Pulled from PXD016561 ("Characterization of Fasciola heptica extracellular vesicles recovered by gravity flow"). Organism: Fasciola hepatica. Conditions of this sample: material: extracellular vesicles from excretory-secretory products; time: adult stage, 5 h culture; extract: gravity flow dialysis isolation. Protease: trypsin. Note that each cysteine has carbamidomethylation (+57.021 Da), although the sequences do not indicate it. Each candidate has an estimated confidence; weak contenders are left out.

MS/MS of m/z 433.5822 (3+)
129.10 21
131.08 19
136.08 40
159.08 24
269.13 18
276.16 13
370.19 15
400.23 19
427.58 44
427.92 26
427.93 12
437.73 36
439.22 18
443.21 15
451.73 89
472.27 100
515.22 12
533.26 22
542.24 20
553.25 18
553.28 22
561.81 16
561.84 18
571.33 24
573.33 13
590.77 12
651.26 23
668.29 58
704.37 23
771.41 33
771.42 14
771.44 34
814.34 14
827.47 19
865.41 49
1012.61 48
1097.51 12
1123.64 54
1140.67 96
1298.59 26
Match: GTQLKPTTPVEK
ID confidence: near certain
Formula: C57H99N15O19; Share of listed intensity explained: 42%; Source protein: Beta thymosin (D915_002042, A0A4E0RL21); Position in protein: 55-66; Neutral mass: 1297.725 Da; Stretches of unproven order: G1-T2, L4-K5, P6-T7, P9-V10, E11-K12
Matched peaks:
m/z 129.10: y1-H2O
m/z 131.08: a2
m/z 159.08: b2
m/z 269.13: b3-H2O
m/z 276.16: y2
m/z 427.58: p-H2O 3+
m/z 472.27: y4
m/z 561.84: y10-H2O 2+
m/z 573.33: y5
m/z 771.42: y7
m/z 827.47: b8
m/z 1012.61: y9
m/z 1123.64: y10-NH3
m/z 1140.67: y10